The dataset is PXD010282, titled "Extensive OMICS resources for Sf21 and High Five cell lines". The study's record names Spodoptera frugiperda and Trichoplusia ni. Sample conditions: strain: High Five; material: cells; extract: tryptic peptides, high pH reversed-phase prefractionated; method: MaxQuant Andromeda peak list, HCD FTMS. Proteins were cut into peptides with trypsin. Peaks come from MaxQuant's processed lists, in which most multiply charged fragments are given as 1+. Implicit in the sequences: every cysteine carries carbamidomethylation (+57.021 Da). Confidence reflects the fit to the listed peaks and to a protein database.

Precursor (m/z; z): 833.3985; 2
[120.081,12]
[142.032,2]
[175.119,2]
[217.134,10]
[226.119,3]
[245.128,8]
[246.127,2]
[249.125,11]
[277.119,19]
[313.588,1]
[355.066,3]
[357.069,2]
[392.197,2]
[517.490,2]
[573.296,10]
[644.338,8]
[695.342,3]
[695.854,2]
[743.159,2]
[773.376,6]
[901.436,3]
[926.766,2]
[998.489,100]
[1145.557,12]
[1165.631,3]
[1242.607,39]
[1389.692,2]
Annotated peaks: 120.081 is Imm-F, 175.119 is y1, 217.134 is internal-FP-CO, 226.119 is internal-PQ, 245.128 is internal-FP, 249.125 is a2, 277.119 is b2, 392.197 is internal-FPF, 573.296 is y5, 644.338 is y6, 695.342 is y12++, 773.376 is y7, 901.436 is y8, 998.489 is y9, 1145.557 is y10, 1242.607 is y11, 1389.692 is y12
Ranking:
* FEFPFPQEAPVSDR	99%
Mods: none | Theoretical neutral mass: 1664.7835 Da | Matched intensity: 93% | Bonds covered: 9 of 13 | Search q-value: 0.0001